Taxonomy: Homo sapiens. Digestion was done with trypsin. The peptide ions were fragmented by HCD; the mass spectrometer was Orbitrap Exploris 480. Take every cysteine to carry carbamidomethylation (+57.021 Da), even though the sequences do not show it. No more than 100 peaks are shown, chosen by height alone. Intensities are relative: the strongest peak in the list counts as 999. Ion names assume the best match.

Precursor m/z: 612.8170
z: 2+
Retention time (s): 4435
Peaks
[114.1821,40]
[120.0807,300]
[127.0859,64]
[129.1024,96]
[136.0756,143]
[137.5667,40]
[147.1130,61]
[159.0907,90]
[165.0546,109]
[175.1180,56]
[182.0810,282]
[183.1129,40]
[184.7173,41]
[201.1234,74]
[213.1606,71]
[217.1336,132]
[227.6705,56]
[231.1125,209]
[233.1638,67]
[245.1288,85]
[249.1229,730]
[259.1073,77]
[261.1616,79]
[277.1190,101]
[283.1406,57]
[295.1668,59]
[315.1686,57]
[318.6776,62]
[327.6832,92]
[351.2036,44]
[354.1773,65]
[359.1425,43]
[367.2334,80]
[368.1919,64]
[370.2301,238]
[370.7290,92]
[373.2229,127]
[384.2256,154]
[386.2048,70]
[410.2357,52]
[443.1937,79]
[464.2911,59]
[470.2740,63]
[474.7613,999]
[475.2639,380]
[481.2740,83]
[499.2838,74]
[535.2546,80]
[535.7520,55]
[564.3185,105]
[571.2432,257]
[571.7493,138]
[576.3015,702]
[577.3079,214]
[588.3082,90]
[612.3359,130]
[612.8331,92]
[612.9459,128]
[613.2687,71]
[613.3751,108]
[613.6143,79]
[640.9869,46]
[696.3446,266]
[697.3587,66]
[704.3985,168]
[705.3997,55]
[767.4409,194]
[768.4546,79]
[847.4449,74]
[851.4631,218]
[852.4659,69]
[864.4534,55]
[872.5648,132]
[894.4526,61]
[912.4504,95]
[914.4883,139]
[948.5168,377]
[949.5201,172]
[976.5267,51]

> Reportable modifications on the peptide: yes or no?
None.

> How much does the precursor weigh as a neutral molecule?
It comes to 1223.619 Da, via (m/z − 1.00728) × 2.

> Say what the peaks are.
immonium F (120.0807); immonium Y (136.0756); y1 (182.0810); int. SI-H2O (183.1129); int. SI (201.1234); int. FP-CO (217.1336); int. FP (245.1288); a2 (249.1229); b2-H2O (259.1073); b2 (277.1190); y2 (295.1668); int. PFK (373.2229); int. KPPS (410.2357); int. PFKP (470.2740); y8 2+ (474.7613); y8 2+ isotope (475.2639); y5 (576.3015); y5 isotope (577.3079); y6 (704.3985); y6 isotope (705.3997); y7 (851.4631); y7 isotope (852.4659); b8-H2O (912.4504); y8 (948.5168); y8 isotope (949.5201)

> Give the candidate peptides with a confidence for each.
EFPFKPPSIY
Assignment confidence: firm
Alternatives: none in contention

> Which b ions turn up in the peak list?
b2.

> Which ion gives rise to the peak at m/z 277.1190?
m/z 277.1190, ion b2, the first 2 residues (EF), charge 1+.